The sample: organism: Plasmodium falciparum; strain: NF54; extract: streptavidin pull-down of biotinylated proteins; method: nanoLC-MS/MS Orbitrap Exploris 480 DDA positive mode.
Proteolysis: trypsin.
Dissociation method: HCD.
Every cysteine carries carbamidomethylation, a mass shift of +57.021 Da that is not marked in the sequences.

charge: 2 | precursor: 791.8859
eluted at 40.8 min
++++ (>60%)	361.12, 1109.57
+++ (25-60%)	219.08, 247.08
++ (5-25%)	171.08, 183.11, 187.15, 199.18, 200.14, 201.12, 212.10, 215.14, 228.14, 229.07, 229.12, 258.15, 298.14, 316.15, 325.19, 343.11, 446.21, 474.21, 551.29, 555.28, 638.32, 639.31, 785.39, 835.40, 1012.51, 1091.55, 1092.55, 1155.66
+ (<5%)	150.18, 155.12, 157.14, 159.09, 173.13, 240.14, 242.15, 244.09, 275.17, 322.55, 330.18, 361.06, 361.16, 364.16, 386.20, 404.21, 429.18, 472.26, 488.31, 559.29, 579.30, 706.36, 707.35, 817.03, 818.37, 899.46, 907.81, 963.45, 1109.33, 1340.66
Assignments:
* 200.14 = NI-28 internal
* 212.10 = PN internal
* 219.08 = a2
* 228.14 = NI internal
* 229.07 = b2-18
* 247.08 = b2
* 258.15 = y2-17
* 275.17 = y2
* 325.19 = NIP internal
* 343.11 = b3-18
* 361.12 = b3
* 404.21 = y3
* 446.21 = a4
* 472.26 = PNIF internal
* 474.21 = b4
* 551.29 = y4
* 555.28 = y9^2+
* 559.29 = PNIFS internal
* 638.32 = y5
* 706.36 = PNIFSF internal
* 785.39 = y6
* 1012.51 = y8
* 1091.55 = y9-18
* 1092.55 = y9-17
* 1109.57 = y9
Candidates, best first:
1) DMNIPNIFSFEQK	0.99
Mods: none
Molecular formula: C71H107N17O22S
Monoisotopic mass: 1581.7497 Da
Error: +4.7 ppm
Matched intensity: 71%
Bonds covered: 9 of 12
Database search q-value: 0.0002
Precursor neutral mass: 1581.757 Da
Residues the ladder does not order: D1-M2, N6-I7, Q12-K13